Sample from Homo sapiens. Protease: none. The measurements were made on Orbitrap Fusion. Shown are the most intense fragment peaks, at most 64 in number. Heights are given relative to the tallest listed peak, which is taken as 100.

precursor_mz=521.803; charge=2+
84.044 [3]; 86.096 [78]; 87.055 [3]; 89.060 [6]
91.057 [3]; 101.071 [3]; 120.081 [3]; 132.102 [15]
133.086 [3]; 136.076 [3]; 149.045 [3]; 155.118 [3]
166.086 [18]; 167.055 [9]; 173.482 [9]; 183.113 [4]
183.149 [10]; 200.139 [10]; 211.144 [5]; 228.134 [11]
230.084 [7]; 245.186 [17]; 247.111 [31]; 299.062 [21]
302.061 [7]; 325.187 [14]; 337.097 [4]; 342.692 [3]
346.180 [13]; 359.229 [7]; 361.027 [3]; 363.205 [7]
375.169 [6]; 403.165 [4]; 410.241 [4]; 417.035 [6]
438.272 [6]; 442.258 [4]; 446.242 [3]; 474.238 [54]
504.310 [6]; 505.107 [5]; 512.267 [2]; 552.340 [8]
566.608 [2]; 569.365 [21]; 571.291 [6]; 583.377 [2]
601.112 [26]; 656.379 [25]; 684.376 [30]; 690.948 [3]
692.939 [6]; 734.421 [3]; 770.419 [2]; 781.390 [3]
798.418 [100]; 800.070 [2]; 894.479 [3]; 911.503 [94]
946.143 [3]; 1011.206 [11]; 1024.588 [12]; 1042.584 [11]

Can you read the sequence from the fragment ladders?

A precursor at m/z 521.803 with charge 2+ means a neutral mass of 1041.591 Da.

y series (read from the C-terminus; start 19.018, water plus a proton):
y1 132.102: +113.084 = L/I
y2 245.186: +113.084 = L/I
y3 359.229: +114.043 = N
y5 569.365: +210.136 = tentatively L/I + P, order unknown
Intact peptide (MH+) less the final y ion: 473.23 = unidentified residues

b ions read from the N-terminal end; the starting point is a proton (1.007):
b2 247.111: +246.104 = tentatively M(+15.99) + V, order unknown
b3 346.180: +99.069 = V
b4 474.238: +128.058 = Q
b5 571.291: +97.053 = P
b6 684.376: +113.085 = L/I
b7 798.418: +114.042 = N
b8 911.503: +113.085 = L/I
Beyond the last b ion, up to the whole peptide (MH+, less water): 113.09 = L/I

That gives {246.104}VQPLNLL; these steps do not settle the rest. Any L could be I.

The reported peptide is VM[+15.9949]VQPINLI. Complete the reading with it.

VM[+15.9949] weighs 246.104, for the gap of 246.104.
The whole peptide comes to 1041.589 Da, against 1041.591 measured.

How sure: almost certain, 99%
Peak labels: 84.044 -> immonium Q-NH3 | 86.096 -> immonium L/I | 87.055 -> immonium N | 101.071 -> immonium Q | 132.102 -> y1+ | 183.113 -> b2-CH4SO+ | 183.149 -> internal PI-CO | 200.139 -> internal VQ-CO | 211.144 -> internal PI | 228.134 -> internal VQ | 245.186 -> y2+ | 247.111 -> b2+ | 325.187 -> internal VQP | 346.180 -> b3+ | 359.229 -> y3+ | 375.169 -> internal M[+15.9949]VQ | 410.241 -> b4-CH4SO+ | 438.272 -> internal VQPI | 446.242 -> a4+ | 474.238 -> b4+ | 552.340 -> y5-NH3+ | 569.365 -> y5+ | 571.291 -> b5+ | 656.379 -> a6+ | 684.376 -> b6+ | 734.421 -> b7-CH4SO+ | 770.419 -> a7+ | 781.390 -> b7-NH3+ | 798.418 -> b7+ | 894.479 -> b8-NH3+ | 911.503 -> b8+